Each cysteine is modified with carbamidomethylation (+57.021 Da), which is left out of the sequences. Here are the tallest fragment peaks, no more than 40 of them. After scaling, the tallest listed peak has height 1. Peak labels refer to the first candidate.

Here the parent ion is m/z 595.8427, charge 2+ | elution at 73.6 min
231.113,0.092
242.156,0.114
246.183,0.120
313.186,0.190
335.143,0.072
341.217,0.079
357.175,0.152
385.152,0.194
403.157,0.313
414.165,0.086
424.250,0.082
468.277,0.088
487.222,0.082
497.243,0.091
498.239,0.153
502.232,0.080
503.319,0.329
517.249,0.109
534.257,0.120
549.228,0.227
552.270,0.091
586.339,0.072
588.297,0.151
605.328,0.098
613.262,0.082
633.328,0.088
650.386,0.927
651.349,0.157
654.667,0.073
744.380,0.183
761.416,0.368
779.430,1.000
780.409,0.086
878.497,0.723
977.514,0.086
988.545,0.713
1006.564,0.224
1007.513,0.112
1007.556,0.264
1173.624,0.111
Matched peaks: 246.183 y2 +VK; 503.319 y5 +GSI; 650.386 y6 +F; 779.430 y7 +E; 878.497 y8 +V; 1006.564 y9 +Q; 313.186 b3 +ALQ; 761.416 y7-H2O; 988.545 y9-H2O; 341.217 internal LQV; 357.175 internal QVE
Sequence: ALQVEFGSIVK
Assignment confidence: 99%
Mods: none | Monoisotopic mass: 1189.6707 Da | Mass error: +0.1 ppm | Cleavages seen: 6 of 10 | From protein: 2-isopropylmalate synthase (leu3, O59736) | Observed mass: 1189.671 Da

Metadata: Taxonomy: Schizosaccharomyces pombe 927. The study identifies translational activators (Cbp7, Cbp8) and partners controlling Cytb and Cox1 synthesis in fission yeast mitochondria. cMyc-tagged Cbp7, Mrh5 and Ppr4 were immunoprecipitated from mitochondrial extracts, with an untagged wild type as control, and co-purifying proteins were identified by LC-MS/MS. Recorded for this sample: material: mitochondria; extract: anti-cMyc immunoprecipitate. The sample was digested using trypsin. The mass spectrometer used for acquisition was timsTOF Pro.